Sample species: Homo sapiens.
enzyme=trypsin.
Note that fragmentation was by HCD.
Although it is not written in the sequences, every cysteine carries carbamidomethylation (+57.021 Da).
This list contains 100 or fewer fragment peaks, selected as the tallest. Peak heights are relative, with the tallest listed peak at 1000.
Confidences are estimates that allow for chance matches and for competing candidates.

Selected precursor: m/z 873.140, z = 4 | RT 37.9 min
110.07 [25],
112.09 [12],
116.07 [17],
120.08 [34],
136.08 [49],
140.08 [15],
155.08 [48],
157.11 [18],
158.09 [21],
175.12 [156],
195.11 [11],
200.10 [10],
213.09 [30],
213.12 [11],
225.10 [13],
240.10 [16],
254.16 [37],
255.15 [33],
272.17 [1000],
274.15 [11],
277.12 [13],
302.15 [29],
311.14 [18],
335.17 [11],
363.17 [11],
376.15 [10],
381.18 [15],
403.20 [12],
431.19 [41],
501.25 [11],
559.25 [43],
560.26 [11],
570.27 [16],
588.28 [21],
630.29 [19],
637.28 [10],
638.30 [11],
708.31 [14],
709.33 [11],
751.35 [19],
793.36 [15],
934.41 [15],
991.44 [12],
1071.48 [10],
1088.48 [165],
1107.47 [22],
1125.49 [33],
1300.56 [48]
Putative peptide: YSHSLYSEGTPGFEQAYPDPGPEAAQAHGGDPR isolated at M+1 (85%); none of these (15%)
Mods: none; Molecular formula: C153H214N42O53; Share of listed intensity explained: 82%; Cleavages seen: 8 of 32; Protein match: Lysyl oxidase homolog 1 (LOXL1, Q08397); Position in protein: 274-306; Taxon: Homo sapiens; Measured neutral mass: 3488.531 Da (M+1 peak); Order not shown by the fragments: Y1-L5, S7-T10, P11-Q26, G29-D31
Identified fragments:
110.07 Imm-H
112.09 Imm-R-NH3
120.08 Imm-F
136.08 Imm-Y
155.08 PG internal
157.11 y1-H2O
158.09 y1-NH3
175.12 y1
200.10 QA internal
213.09 PD internal
225.10 SH internal
254.16 y2-H2O
255.15 y2-NH3
272.17 y2
277.12 FE internal
302.15 PGF internal
311.14 y6-NH3^2
363.17 QAY internal
376.15 YPD internal
381.18 PGPE internal
403.20 TPGF internal
431.19 PGFE internal
501.25 y5
559.25 PGFEQ internal
570.27 b5-H2O
588.28 b5
630.29 PGFEQA internal
638.30 y6
709.33 y7
751.35 b6
1107.47 b10-H2O
1125.49 b10